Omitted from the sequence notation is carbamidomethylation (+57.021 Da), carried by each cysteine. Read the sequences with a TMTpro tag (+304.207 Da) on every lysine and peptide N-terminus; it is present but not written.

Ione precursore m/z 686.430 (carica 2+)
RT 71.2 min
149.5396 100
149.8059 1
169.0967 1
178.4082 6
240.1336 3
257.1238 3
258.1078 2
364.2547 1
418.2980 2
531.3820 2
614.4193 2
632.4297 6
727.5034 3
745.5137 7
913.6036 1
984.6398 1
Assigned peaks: 257.1238 [y2-H2O], 258.1078 [y2-NH3], 418.2980 [b1], 531.3820 [b2], 614.4193 [b3-H2O], 632.4297 [b3], 727.5034 [b4-H2O], 745.5137 [b4], 913.6036 [b6], 984.6398 [b7]
Ranked matches:
1) IITIPAALQQ (prob. 0.99)
PTMs: only the fixed ones; Calculated monoisotopic mass: 1370.8458 Da; Bond coverage: 6 of 9; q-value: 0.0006; Organism: Homo sapiens; Observed mass: 1370.845 Da; Order taken from the database: P5-A6, L8-Q10

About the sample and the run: This one is from Homo sapiens. Proteolysis: trypsin. Spectra were acquired by HCD fragmentation; the instrument was Orbitrap Fusion Lumos.